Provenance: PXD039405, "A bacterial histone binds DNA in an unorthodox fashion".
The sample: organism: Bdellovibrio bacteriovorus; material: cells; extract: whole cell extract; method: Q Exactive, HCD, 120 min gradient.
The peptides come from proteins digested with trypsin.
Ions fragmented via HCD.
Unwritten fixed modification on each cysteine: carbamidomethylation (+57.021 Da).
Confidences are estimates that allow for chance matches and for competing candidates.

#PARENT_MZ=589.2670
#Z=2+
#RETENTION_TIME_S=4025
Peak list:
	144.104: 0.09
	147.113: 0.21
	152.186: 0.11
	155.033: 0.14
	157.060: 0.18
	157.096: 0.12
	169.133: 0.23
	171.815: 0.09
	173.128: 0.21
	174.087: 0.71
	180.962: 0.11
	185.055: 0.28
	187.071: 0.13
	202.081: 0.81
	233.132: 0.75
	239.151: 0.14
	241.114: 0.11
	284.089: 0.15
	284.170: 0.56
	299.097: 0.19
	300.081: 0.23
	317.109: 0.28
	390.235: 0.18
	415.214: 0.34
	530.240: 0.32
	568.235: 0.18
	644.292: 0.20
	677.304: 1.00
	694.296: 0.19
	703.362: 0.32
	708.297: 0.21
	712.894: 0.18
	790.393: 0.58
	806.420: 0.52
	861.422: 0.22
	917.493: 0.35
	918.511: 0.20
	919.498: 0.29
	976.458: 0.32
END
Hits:
* NSDALFDMHK | very strong
Modified residues: none
Molecular formula: C50H76N14O17S
Theoretical neutral mass: 1176.5234 Da
Precursor mass error: -3.3 ppm
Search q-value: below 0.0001
Measured neutral mass: 1176.519 Da
Explained peaks: 147.11: y1 | 174.09: a2 | 185.06: b2-NH3 | 187.07: internal DA | 202.08: b2 | 284.17: y2 | 299.10: b3-H2O | 300.08: b3-NH3 | 317.11: b3 | 415.21: y3 | 530.24: y4 | 677.30: y5 | 790.39: y6 | 861.42: y7 | 976.46: y8